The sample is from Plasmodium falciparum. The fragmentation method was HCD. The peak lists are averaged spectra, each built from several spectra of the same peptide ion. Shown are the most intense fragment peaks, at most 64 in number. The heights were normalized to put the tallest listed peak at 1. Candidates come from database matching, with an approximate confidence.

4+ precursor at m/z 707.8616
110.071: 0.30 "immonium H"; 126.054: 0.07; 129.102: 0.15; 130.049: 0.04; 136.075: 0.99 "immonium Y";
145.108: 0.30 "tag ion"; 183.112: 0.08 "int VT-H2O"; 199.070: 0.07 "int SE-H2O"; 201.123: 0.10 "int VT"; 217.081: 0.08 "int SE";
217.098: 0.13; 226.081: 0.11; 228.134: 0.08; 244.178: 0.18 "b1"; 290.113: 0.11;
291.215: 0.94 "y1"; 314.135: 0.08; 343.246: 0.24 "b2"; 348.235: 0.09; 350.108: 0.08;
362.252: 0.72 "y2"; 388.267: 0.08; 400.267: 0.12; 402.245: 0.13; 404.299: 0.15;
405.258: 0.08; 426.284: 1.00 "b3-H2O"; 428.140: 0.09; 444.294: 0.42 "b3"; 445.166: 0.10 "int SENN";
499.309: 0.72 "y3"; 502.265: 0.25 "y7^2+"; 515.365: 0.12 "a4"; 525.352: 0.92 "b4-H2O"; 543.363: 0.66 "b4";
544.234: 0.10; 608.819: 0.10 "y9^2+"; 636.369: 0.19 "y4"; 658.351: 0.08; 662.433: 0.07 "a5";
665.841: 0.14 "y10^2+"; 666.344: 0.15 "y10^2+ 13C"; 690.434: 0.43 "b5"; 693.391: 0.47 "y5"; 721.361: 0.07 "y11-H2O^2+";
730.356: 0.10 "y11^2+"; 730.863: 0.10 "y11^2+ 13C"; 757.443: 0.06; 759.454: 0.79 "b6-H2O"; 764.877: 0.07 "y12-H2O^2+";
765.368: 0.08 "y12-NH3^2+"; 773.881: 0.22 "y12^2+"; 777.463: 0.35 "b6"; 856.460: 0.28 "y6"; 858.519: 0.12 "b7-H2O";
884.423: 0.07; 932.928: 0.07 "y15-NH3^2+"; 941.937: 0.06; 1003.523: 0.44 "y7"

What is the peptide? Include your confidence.
1) (itraq4)-VVTVFSVADGYSENNVFYGHHAK(itraq4), probability 99%

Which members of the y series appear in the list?
y1, y2, y3, y4, y5, y6, y7, y9, y10, y11 and y12.

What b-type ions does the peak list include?
b1, b2, b3, b4, b5 and b6.

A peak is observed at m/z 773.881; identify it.
Peak m/z 773.881 -> y12^2+: the last 12 residues (SENNVFYGHHAK), charge 2+.